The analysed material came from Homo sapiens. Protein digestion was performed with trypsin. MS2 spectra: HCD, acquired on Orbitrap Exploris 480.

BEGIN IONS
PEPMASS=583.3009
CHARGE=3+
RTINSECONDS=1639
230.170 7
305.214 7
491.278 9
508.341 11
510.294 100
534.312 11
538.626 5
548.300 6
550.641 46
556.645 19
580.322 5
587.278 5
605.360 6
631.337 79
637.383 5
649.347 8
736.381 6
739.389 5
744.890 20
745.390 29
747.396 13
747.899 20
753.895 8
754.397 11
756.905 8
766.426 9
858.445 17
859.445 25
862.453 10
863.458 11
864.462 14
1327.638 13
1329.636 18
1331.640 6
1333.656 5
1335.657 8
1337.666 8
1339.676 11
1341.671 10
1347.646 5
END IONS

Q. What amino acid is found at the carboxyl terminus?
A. K (lysine).

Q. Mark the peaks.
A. 305.214: whole tag, 491.278: b2, 508.341: y2, 510.294: y6^2, 548.300: b3, 550.641: prec-H3PO4^3, 580.322: y8-H3PO4^2, 631.337: b4-H3PO4, 637.383: y3, 766.426: y4

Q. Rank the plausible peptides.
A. [TMTpro]-GEGT[Phospho]PREEGK[TMTpro] (0.99)

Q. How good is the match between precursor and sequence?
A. The calculated m/z comes out at 583.3006, for an error of +0.6 ppm.

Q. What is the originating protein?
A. Zinc finger CCCH domain-containing protein 18 (ZC3H18, Q86VM9), residues 159 to 168.

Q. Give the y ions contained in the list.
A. y2, y3, y4 and y6.